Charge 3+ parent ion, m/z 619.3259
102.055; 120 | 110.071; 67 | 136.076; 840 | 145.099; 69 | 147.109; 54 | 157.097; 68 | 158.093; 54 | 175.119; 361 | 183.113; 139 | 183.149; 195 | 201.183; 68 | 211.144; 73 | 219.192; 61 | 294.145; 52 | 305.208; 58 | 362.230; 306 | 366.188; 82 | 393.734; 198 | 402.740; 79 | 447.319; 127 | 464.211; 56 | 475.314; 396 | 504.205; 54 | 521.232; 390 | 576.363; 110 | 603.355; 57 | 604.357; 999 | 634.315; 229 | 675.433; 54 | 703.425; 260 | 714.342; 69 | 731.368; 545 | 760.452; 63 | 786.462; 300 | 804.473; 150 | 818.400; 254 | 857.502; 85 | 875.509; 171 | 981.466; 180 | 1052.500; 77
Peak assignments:
ion	m/z
y1 +R	175.119
y4 +SSD	464.211
y5 +G	521.232
y6 +L	634.315
y7 +P	731.368
y7(2+)	366.188
y8 +S	818.400
y9 +Y	981.466
y10 +A	1052.500
b1 +(itraq8)-G	362.230
b2 +L	475.314
b3 +E	604.357
b4 +V	703.425
b5 +T	804.473
b6 +A	875.509
y1-NH3	158.093
y5-NH3	504.205
y7-NH3	714.342
b5-H2O	786.462
b6-H2O	857.502
a2	447.319
a3	576.363
a4	675.433
internal PL-CO	183.149
internal PL	211.144
imm E	102.055
imm Y	136.076
Shortlist:
1. (itraq8)-GLEVTAYSPLGSSDR - 0.99
Elemental formula: C73[13C]7H130N21[15N]O28
Matched intensity: 86%
Bonds covered: 12 of 14
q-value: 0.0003
Neutral mass: 1854.956 Da

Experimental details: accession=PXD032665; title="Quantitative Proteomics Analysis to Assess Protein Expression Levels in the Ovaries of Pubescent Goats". The sample derives from Capra hircus. Conditions of this sample: strain: Anhui white goat; material: ovary; itraq mix: prepubertal and pubertal ovaries. Proteins were cut into peptides with trypsin. Instrument = Q Exactive HF.